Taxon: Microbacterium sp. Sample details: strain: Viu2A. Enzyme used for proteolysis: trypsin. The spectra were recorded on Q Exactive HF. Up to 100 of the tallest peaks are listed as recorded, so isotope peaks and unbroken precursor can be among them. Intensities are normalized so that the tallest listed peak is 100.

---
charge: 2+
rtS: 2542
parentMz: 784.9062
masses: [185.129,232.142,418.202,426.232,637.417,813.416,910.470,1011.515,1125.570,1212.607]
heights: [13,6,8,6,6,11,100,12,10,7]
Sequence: LAATSNTPPNALGEGR [99%]
Mods: none; Monoisotopic mass: 1567.7954 Da; Mass error: +1.5 ppm; Intensity explained: 96%; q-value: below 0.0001; Order not fixed by the main ion series: L1-A2, A3-T4, P9-L12, G13-E14, G15-R16
Peak assignments:
185.13 → b2
232.14 → y2
418.20 → y4
426.23 → b5-H2O
813.42 → y8
910.47 → y9
1011.52 → y10
1125.57 → y11
1212.61 → y12